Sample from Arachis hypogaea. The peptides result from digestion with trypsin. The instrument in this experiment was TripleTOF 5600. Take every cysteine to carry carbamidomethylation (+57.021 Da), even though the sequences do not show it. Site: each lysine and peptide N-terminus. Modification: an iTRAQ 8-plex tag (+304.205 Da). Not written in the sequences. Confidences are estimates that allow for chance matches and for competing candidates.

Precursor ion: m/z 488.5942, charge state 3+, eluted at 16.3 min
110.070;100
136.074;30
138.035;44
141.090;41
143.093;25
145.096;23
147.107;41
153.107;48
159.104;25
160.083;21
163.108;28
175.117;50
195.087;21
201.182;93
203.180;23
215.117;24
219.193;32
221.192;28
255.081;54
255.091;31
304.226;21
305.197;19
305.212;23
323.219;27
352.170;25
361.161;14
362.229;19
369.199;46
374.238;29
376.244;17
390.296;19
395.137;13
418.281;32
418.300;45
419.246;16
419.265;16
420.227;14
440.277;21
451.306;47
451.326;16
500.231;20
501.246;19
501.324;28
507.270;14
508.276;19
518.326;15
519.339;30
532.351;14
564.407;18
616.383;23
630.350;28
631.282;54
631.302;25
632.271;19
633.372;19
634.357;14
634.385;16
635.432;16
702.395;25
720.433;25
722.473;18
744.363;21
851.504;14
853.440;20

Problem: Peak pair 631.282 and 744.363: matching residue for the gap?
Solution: The gap amounts to 113.081; the matching residue is leucine or isoleucine (L/I) at residue mass 113.084.

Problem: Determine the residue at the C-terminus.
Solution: That is arginine (R).

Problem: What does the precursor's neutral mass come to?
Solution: With 1.00728 as the proton mass, (m/z − 1.00728) × 3 = 1462.761 Da.

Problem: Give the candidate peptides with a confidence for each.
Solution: LTNSLMMHGR 99%

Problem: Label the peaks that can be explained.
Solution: 175.117 y(1) | 369.199 y(3) | 500.231 y(4) | 631.282 y(5) | 744.363 y(6) | 418.300 b(1) | 519.339 b(2) | 720.433 b(4) | 215.117 y(2)-NH3 | 352.170 y(3)-NH3 | 501.324 b(2)-H2O | 390.296 a(1) | 110.070 Imm-H | 305.212 tag ion